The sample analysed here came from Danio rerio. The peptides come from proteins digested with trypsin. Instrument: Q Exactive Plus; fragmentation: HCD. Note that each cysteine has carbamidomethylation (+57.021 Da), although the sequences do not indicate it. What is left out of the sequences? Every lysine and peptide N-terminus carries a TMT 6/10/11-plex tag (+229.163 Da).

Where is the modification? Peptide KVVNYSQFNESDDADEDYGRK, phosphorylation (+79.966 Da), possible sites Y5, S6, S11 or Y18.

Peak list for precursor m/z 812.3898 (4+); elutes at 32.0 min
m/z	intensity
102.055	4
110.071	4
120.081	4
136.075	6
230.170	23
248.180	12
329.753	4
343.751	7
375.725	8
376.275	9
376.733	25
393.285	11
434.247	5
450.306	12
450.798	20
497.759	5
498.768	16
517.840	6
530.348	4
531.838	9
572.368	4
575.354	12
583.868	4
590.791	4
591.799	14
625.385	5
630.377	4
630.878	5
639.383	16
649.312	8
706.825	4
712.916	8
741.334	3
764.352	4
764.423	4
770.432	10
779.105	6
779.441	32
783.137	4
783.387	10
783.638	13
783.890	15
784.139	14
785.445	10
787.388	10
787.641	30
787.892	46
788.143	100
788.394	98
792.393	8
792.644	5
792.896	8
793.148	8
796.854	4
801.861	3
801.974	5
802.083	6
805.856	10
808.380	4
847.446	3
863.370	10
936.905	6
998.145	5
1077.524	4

b6^2 at 575.354, b7^2 at 639.383 and b8^2 at 712.916: consistent with S11, not with S6. The ions b5^2 at 531.838, b6^2 at 575.354 and b7^2 at 639.383 fit S11 and not Y5. With the modification on S11 there is a fit to y4^2 at 376.733, y6^2 at 498.768 and y8^2 at 591.799; with it on Y18 there is not. The site is S11, that is, KVVNYSQFNES[Phospho]DDADEDYGRK.

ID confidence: high
Peak annotations: y1 376.275 | y4^2 376.733 | y5^2 434.247 | y6^2 498.768 | y8^2 591.799 | y9^2 649.312 | y10^2 706.825 | b2^2 343.751 | b3^2 393.285 | b4^2 450.306 | b5^2 531.838 | b6^2 575.354 | b7^2 639.383 | b8^2 712.916 | y3-NH3 572.368 | y11-H3PO4^2 741.334 | y12-H3PO4^2 805.856 | b7-H2O^2 630.377 | parent-H3PO4^4 787.892 | imm(E) 102.055 | imm(F) 120.081 | imm(Y) 136.075 | tag ion 230.170 | b7-H2O^2+i 630.878 | parent-H3PO4^4+i 788.143 | parent-H3PO4^4+2i 788.394